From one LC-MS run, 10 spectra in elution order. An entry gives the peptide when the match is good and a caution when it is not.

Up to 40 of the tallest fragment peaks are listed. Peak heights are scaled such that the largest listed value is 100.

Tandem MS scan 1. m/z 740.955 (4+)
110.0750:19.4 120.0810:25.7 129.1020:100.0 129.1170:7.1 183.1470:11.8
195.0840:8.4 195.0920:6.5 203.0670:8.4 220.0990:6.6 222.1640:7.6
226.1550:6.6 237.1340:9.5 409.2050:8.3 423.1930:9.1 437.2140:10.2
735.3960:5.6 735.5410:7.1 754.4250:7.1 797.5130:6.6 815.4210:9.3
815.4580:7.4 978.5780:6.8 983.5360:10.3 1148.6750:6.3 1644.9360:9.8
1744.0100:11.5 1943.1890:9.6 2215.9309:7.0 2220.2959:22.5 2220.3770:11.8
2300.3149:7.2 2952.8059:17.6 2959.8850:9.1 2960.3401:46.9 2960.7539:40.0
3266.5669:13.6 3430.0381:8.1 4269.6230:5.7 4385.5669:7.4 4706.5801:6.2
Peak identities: no assignments
Match: unassigned

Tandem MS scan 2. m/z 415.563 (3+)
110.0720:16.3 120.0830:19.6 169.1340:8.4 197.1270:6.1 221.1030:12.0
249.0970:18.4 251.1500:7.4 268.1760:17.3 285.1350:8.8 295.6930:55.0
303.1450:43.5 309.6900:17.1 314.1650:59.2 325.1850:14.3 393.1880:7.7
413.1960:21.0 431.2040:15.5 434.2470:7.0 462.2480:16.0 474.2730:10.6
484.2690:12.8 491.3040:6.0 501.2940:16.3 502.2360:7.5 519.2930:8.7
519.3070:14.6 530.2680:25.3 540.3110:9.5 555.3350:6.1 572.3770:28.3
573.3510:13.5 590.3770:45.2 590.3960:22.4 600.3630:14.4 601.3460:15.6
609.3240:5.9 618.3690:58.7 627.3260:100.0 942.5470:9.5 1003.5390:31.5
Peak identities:
110.0720,H immonium
120.0830,F immonium
169.1340,int VP-CO
197.1270,int VP
251.1500,b4-H2O++
268.1760,b2-NH3+
285.1350,y2-H2O+
303.1450,y2+
309.6900,b5++
314.1650,y5++
325.1850,int PVQ
413.1960,y3-H2O+
431.2040,y3+
462.2480,int PVQH
501.2940,b4-H2O+
519.3070,b4+
530.2680,y4+
540.3110,b9++
590.3770,a5+
600.3630,b5-H2O+
601.3460,b5-NH3+
618.3690,b5+
627.3260,y5+
942.5470,b8+
Match: KRFSVPVQHF (98%)

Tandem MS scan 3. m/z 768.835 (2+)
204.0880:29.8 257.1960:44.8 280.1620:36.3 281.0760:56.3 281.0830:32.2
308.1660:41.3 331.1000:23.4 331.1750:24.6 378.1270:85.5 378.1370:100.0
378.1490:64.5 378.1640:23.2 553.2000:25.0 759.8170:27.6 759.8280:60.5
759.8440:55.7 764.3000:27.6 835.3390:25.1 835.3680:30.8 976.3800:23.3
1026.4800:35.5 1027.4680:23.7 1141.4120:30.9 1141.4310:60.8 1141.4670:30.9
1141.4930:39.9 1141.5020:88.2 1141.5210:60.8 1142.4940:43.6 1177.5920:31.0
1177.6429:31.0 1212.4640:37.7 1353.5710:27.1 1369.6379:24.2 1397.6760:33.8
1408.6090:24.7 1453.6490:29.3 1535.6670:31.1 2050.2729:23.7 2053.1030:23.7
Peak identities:
281.0830,y2+
308.1660,b3-NH3+
378.1370,y3+
759.8280,parent-H2O++
1141.5210,b11-H2O+
1408.6090,y13+
Match: QPVAGPGHWNDPDM[Oxidation] (75%) / QPVAGPGHWNDP[Oxidation]DM (10%)
Localization is not certain.

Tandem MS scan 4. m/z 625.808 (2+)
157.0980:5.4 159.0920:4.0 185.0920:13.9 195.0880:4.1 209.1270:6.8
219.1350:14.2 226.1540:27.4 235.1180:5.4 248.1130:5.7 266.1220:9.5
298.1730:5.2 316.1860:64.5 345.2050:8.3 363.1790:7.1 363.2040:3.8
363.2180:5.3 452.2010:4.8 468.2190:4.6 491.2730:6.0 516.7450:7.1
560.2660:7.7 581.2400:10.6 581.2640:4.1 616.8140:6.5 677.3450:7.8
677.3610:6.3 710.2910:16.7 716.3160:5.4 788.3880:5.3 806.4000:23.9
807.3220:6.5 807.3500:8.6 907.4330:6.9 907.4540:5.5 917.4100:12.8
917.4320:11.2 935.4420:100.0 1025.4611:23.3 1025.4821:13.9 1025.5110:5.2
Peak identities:
157.0980,int PS-CO
159.0920,W immonium
185.0920,int PS
195.0880,int HG
209.1270,b2-NH3+
219.1350,y2+
226.1540,b2+
235.1180,int PH
298.1730,y3-H2O+
316.1860,y3+
345.2050,b3-H2O+
363.1790,int PHGA
363.2180,b3+
452.2010,int HGAW
468.2190,b8++
491.2730,b5+
516.7450,b9++
560.2660,b10++
616.8140,parent-H2O++
677.3450,b6+
788.3880,b7-H2O+
806.4000,b7+
917.4320,b8-H2O+
935.4420,b8+
1025.4611,y9+
Match: KPHGAWEEPSL (98%)

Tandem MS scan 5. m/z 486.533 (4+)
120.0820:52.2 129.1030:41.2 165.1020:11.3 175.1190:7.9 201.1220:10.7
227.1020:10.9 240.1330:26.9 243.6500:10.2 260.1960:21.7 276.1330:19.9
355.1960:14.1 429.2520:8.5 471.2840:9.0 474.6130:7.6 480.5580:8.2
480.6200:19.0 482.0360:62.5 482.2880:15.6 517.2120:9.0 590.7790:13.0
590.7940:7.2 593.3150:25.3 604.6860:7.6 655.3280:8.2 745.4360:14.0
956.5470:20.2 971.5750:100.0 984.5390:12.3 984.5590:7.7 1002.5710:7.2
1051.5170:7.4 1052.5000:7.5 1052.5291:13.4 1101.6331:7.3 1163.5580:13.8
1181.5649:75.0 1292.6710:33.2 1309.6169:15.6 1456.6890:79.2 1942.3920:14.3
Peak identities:
201.1220,a2+
243.6500,y4++
260.1960,y2+
471.2840,y8++
482.0360,parent-H2O++++
482.2880,parent-NH3++++
604.6860,b15+++
984.5590,b8-H2O+
1002.5710,b8+
1101.6331,b9+
Match: EVKLRNYVVEKVPEKL (90%)

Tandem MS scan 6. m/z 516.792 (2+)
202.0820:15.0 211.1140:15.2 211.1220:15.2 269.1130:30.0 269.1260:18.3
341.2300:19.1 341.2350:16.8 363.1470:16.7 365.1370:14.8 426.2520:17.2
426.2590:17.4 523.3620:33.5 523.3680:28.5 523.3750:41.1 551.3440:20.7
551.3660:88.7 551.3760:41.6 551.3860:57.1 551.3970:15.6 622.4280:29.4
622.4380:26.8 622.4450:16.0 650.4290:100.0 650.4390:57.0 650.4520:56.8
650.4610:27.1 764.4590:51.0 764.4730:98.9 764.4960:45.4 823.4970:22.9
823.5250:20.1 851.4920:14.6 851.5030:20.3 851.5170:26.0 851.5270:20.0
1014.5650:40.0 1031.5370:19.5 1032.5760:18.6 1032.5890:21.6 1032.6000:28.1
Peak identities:
211.1220,b2-NH3+
269.1130,y2+
341.2300,b3+
426.2590,b8++
523.3680,a5+
551.3660,b5+
622.4380,a6+
650.4390,b6+
764.4730,b7+
851.5030,b8+
1032.5890,parent+
Match: ARLPLVNSY (90%)

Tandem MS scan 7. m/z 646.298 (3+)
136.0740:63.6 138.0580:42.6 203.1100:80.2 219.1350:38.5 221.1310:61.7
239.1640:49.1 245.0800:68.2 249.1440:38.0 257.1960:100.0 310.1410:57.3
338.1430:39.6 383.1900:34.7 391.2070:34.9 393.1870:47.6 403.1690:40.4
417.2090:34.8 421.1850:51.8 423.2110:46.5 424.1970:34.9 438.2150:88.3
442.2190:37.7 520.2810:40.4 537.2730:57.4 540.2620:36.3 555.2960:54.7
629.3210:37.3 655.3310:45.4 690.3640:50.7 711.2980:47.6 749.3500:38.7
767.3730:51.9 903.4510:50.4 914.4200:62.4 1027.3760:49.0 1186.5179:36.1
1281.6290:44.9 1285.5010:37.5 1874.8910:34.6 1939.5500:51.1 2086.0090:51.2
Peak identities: no assignments
Match: no peptide assigned

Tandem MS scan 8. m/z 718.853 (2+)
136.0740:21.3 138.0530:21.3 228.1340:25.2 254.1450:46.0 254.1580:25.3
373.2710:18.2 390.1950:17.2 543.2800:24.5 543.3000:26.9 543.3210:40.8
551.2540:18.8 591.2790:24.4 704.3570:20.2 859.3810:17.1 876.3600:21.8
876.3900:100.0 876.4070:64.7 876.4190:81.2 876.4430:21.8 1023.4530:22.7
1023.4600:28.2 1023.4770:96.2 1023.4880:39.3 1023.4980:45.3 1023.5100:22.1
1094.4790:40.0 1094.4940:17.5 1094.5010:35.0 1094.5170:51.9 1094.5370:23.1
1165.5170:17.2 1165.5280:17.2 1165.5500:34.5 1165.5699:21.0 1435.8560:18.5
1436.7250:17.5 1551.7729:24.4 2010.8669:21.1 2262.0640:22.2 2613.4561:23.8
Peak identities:
390.1950,y3+
543.3000,b6-H2O+
591.2790,y5+
704.3570,y6+
859.3810,y8-NH3+
876.4070,y8+
1023.4770,y9+
1094.5170,y10+
1165.5500,y11+
Match: GTLAAFGDLNSDKQ (99%)

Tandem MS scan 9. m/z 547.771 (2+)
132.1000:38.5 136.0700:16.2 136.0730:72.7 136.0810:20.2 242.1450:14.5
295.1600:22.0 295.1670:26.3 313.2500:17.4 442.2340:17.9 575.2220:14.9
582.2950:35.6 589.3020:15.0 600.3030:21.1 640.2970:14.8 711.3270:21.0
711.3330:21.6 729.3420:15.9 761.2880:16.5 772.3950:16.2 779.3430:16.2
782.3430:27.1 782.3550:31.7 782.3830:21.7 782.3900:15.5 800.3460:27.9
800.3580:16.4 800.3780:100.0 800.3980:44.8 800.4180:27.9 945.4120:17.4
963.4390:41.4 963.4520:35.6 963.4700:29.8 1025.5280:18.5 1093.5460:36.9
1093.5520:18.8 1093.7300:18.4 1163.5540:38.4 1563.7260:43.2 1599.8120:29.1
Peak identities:
132.1000,y1+
136.0730,Y immonium
295.1670,y2+
442.2340,b4+
582.2950,b6-H2O+
600.3030,b6+
711.3330,b7-H2O+
729.3420,b7+
782.3550,y7+
800.3780,b8+
963.4390,b9+
Match: ALQEASEAYL (95%)

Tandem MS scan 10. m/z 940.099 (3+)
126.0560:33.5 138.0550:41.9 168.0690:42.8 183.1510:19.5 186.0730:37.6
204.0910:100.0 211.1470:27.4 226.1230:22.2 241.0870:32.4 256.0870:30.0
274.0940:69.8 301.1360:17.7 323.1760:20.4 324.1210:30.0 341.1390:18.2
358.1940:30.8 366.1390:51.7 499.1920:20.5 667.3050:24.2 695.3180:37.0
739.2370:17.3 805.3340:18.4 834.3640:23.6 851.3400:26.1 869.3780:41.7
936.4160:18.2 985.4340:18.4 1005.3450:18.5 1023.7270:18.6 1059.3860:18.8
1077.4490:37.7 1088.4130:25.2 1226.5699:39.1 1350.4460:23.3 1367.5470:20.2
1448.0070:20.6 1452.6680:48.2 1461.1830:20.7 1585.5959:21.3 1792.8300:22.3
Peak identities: no assignments
Match: unknown

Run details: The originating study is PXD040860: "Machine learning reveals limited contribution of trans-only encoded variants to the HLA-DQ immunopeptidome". Sample species: Homo sapiens. Sample conditions: run type: fraction series; strain: IHW09004; material: HLA-homozygous B lymphoblastoid cells; medium: RPMI with 15% fetal bovine serum and sodium pyruvate; extract: HLA-DQ-bound peptides (SPVL3 antibody affinity eluate); fraction: RP-HPLC fraction 20. Protease digestion: not performed. Tandem mass spectra were obtained on TripleTOF 5600.